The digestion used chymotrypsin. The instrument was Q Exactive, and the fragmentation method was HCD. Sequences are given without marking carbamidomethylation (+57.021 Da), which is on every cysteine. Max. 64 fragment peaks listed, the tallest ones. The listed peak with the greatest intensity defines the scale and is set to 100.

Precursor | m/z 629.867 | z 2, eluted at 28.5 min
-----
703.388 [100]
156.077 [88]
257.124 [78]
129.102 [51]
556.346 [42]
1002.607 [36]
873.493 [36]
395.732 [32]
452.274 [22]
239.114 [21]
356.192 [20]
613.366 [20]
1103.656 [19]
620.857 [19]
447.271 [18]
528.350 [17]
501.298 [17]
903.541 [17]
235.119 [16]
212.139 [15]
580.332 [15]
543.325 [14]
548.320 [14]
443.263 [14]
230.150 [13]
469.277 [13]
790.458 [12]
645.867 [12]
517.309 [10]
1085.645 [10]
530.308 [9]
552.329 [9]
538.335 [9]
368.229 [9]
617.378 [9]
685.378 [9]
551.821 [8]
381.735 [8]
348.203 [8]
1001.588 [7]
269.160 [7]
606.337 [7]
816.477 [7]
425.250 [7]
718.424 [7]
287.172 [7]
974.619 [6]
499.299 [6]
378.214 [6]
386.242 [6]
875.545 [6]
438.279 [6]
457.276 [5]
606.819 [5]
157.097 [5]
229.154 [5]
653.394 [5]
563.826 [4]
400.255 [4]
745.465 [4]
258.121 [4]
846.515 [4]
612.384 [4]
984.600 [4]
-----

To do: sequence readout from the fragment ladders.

The uncharged mass of the precursor at m/z 629.867 (2+) is 1257.719 Da.

The y-ion series, read from the C-terminus, with a start of 19.018 (water plus a proton):
y1 156.077: +137.059 = H
y2 257.124: +101.047 = T
y3 356.192: +99.068 = V
y4 469.277: +113.085 = L/I
y5 606.337: +137.060 = H
y6 703.388: +97.051 = P
y7 816.477: +113.089 = L/I
y8 873.493: +57.016 = G
y9 1001.588: +128.095 = K
Between the last y ion and the whole peptide (MH+): 257.14 = a mass that would fit E + K, or R + T

Series: b; read from: N-terminus; start: a proton (1.007):
b 157.097: +156.090 = a mass that would fit R, or G + V
b 386.242: +229.145 = a mass that would fit K + T
b 443.263: +57.021 = G
b 556.346: +113.083 = L/I
b 653.394: +97.048 = P
b 790.458: +137.064 = H
b 903.541: +113.083 = L/I
b 1002.607: +99.066 = V
b 1103.656: +101.049 = T
Remaining mass between the last b ion and MH+ - H2O: 137.06 = H

Given the precursor mass, the b ion at 157.097 and the y ion at 1001.588 break bonds that are 101.05 apart: T

These steps get as far as (156.090 Da)TKGLPHLVTH, leaving the gaps open. L = Leu or Ile.

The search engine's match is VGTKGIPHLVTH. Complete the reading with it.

- VG: calculated 156.090, observed 156.090
Calculated mass 1257.719 Da; observed 1257.719 Da.

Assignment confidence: almost certain, 99%
Marked peaks:
a2 129.10
y1 156.08
b2 157.10
a3 230.15
PH internal 235.12
y2-H2O 239.11
y2 257.12
GTK-H2O internal 269.16
GTK internal 287.17
IPH internal 348.20
y3 356.19
b4-H2O 368.23
b4 386.24
b8++ 395.73
TKGI internal 400.26
b5-H2O 425.25
b5 443.26
PHLV internal 447.27
b9++ 452.27
y4 469.28
y9++ 501.30
a6 528.35
b6-H2O 538.34
b11-H2O++ 543.33
PHLVT internal 548.32
y10++ 551.82
b11++ 552.33
b6 556.35
y11++ 580.33
y5 606.34
precursor-H2O++ 620.86
b7 653.39
y6-H2O 685.38
y6 703.39
b8 790.46
y7 816.48
y8 873.49
a9 875.55
b9 903.54
a10 974.62
b10-H2O 984.60
y9 1001.59
b10 1002.61
b11-H2O 1085.65
b11 1103.66